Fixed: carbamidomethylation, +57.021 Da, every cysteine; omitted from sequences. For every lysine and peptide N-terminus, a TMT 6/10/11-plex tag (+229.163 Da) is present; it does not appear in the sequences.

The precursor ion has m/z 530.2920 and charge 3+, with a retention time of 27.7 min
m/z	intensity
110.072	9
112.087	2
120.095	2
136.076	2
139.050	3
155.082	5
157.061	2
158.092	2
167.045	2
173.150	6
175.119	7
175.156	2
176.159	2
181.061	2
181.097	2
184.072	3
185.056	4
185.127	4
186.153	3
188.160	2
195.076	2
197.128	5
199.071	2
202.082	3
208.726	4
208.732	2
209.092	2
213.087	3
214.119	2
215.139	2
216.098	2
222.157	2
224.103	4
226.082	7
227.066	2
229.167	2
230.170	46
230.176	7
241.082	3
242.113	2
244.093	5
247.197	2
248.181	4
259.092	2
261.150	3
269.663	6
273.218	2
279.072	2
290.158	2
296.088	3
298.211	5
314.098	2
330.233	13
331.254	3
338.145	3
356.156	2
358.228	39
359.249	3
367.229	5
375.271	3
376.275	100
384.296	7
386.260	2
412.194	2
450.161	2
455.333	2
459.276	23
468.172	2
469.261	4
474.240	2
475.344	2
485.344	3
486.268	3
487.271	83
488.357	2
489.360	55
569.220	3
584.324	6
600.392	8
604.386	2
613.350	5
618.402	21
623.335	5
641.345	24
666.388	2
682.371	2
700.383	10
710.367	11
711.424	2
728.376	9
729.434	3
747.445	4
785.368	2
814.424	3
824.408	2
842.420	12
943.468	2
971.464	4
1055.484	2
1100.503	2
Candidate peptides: {"QEPGSNEEIK": "secure"}
Calculated monoisotopic mass: 1587.8510 Da; Precursor mass error: +2.0 ppm; Matched intensity: 75%; Protein: Phospholipid hydroperoxide glutathione peroxidase GPX4 (GPX4, P36969); Position in protein: 108-117
Peak assignments:
155.082: PG internal
184.072: SN-H2O internal
202.082: SN internal
216.098: NE-CO internal
224.103: PGS-H2O internal
226.082: NE-H2O internal
230.170: intact tag
241.082: EE-H2O internal
242.113: PGS internal
244.093: NE internal
259.092: EE internal
330.233: a1
356.156: PGSN internal
358.228: b1
359.249: y1-NH3
376.275: y1
459.276: a2
469.261: b2-H2O
487.271: b2
489.360: y2
584.324: b3
600.392: y3-H2O
613.350: a4
618.402: y3
623.335: b4-H2O
641.345: b4
700.383: a5
710.367: b5-H2O
728.376: b5
729.434: y4-H2O
747.445: y4
814.424: a6
824.408: b6-H2O
842.420: b6
943.468: a7
971.464: b7
1100.503: b8

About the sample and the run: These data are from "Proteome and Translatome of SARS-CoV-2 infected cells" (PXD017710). The sample originates from Homo sapiens. Sample details: run type: fraction series; material: cells; fraction: 1. The protease used was trypsin. Precursors were fragmented using HCD; instrument: Q Exactive HF.